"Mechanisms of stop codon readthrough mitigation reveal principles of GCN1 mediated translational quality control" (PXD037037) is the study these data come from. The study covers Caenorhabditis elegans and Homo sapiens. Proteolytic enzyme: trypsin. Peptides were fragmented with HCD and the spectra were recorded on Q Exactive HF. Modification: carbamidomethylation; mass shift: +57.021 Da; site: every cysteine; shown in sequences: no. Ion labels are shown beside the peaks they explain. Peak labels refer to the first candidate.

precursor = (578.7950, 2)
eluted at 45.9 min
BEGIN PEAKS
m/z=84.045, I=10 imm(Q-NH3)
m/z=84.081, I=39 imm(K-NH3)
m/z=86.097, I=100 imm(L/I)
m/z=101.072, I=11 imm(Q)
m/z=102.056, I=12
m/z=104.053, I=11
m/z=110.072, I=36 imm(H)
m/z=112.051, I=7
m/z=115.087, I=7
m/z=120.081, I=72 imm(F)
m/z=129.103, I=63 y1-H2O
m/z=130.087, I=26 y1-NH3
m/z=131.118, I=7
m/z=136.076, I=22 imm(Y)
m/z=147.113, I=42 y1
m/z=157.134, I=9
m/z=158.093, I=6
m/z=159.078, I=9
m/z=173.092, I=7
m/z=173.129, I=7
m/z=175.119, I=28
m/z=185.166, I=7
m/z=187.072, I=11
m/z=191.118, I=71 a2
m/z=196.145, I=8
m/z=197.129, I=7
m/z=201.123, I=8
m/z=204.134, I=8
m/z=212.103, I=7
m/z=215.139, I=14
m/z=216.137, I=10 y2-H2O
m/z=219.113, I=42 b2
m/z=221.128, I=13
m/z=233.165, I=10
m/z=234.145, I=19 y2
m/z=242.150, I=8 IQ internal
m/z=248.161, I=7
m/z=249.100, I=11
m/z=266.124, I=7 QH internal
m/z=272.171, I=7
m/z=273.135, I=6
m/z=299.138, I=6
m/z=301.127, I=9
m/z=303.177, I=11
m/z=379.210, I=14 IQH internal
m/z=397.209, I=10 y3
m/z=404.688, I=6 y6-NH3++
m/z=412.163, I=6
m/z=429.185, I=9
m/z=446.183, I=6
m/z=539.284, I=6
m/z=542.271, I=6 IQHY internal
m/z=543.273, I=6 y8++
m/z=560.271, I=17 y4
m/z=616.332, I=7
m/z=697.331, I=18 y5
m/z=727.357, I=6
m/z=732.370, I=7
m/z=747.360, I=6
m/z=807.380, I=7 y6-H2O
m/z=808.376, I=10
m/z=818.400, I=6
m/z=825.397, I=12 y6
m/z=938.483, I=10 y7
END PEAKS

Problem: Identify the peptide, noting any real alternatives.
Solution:
- AFIQHYYSK, 99%

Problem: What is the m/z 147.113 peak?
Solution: mz=147.113; ion=y1; description=the last residue (K), charge 1+

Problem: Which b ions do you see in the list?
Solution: b2.

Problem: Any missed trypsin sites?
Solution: None present.

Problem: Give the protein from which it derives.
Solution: Probable nuclear transport factor 2 (ran-4, Q21735, Caenorhabditis elegans), residues 13 to 21.